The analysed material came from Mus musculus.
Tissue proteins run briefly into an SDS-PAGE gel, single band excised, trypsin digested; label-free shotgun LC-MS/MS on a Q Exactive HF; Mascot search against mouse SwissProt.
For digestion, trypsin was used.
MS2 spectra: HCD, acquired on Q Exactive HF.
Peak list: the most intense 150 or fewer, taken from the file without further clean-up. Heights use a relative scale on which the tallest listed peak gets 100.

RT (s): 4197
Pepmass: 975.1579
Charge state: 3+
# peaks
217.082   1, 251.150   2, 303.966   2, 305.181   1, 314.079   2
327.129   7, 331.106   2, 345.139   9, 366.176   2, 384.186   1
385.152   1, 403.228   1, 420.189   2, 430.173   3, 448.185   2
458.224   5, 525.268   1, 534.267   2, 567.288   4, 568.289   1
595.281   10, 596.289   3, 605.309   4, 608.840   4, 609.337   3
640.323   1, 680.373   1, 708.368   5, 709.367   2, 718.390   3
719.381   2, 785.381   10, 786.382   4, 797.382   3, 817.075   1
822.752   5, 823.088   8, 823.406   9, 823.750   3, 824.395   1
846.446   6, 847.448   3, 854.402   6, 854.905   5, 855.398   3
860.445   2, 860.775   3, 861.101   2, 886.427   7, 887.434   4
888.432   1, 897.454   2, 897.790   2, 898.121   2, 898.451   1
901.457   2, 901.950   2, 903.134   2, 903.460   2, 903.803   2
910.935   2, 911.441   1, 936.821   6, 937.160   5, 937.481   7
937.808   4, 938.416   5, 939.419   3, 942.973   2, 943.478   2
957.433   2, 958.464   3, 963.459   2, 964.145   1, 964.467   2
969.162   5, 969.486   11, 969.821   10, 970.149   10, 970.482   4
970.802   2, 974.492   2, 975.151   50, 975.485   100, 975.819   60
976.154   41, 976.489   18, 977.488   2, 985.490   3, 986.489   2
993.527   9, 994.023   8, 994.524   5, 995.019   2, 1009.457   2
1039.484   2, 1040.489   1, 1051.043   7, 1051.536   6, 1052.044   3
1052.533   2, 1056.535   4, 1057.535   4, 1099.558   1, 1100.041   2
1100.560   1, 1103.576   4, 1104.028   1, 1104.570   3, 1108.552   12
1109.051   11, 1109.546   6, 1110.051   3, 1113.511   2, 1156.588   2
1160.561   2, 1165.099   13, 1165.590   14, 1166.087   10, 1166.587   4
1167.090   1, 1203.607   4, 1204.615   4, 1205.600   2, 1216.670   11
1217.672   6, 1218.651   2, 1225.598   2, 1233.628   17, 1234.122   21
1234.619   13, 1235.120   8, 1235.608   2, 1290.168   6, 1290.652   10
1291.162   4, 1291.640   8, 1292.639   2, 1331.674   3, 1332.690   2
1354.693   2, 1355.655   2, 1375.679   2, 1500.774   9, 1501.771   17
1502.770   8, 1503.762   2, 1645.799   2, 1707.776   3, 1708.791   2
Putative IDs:
1. DTQLHLDDALRGQEDLKEQLAMVER (99%)
Modifications: none
Elemental formula: C122H203N37O44S
Calculated mass: 2922.4505 Da
Intensity explained: 68%
Cleavages seen: 18 of 24
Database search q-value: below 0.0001
Measured neutral mass: 2922.452 Da
Order taken from the database: D1-T2, G12-E14, K17-E18, V23-R25
Fragment assignments:
b2	217.082
internal LH	251.150
b3-H2O	327.129
b3	345.139
internal HLD	366.176
y3	403.228
b4	458.224
y4	534.267
a5	567.288
a5 isotope	568.289
b5	595.281
b5 isotope	596.289
y5	605.309
y10++	608.840
y10++ isotope	609.337
a6	680.373
b6	708.368
b6 isotope	709.367
y6	718.390
b7	823.406
y7	846.446
y7 isotope	847.448
b15++	854.402
b15++ isotope	854.905
y22+++	860.445
y22+++ isotope	860.775
y15++	901.457
y23+++	903.134
b16++	910.935
b16++ isotope	911.441
b8	938.416
b8 isotope	939.419
y8-NH3	958.464
p-H2O+++	969.162
p-NH3+++	969.486
p-NH3+++ isotope	969.821
p-NH3+++ 2nd isotope	970.149
p-NH3+++ 3rd isotope	970.482
p+++	975.151
p+++ isotope	975.485
p+++ 2nd isotope	975.819
p+++ 3rd isotope	976.154
y17++	993.527
y17++ isotope	994.023
y17++ 2nd isotope	994.524
y17++ 3rd isotope	995.019
b9	1009.457
y18++	1051.043
y18++ isotope	1051.536
y18++ 2nd isotope	1052.044
y19-H2O++	1099.558
y19-NH3++	1100.041
y9	1103.576
y9 isotope	1104.570
y19++	1108.552
y19++ isotope	1109.051
y19++ 2nd isotope	1109.546
y19++ 3rd isotope	1110.051
y20-NH3++	1156.588
y20++	1165.099
y10	1216.670
y10 isotope	1217.672
y21++	1233.628
y21++ isotope	1234.122
y21++ 2nd isotope	1234.619
y21++ 3rd isotope	1235.120
y22++	1290.168
y11	1331.674
y14	1645.799
b15	1707.776
b15 isotope	1708.791